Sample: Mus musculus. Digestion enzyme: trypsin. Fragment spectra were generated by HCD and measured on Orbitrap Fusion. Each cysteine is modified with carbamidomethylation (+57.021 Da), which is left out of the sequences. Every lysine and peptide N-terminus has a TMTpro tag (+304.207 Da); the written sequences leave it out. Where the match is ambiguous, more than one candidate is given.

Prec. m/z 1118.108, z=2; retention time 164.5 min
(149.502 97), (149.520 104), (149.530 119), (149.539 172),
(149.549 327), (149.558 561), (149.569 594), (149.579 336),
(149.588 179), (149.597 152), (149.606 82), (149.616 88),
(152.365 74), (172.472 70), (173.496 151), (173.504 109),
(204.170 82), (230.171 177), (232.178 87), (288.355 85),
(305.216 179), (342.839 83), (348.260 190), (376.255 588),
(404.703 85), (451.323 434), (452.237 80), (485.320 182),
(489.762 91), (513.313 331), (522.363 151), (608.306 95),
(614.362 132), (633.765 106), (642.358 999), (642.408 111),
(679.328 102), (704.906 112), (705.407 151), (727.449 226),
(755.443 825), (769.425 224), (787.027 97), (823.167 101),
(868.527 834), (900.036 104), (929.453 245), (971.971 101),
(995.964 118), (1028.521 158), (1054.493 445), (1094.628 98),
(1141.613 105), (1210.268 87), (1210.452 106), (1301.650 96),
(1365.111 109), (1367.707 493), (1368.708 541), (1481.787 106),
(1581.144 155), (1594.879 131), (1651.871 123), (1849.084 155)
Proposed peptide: AHEILPELVCCSAK
Confidence: very high
Monoisotopic mass: 2234.2048 Da | Share of listed intensity explained: 51% | Cleavages seen: 11 of 13 | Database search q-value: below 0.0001
Matched peaks: 451.323 (y1); 522.363 (y2); 769.425 (y4); 929.453 (y5); 1028.521 (y6); 1141.613 (y7); 1367.707 (y9); 376.255 (b1); 513.313 (b2); 642.358 (b3); 755.443 (b4); 868.527 (b5); 1094.628 (b7); 348.260 (a1); 485.320 (a2); 614.362 (a3); 727.449 (a4); 305.216 (tag ion); 1368.708 (y9 13C)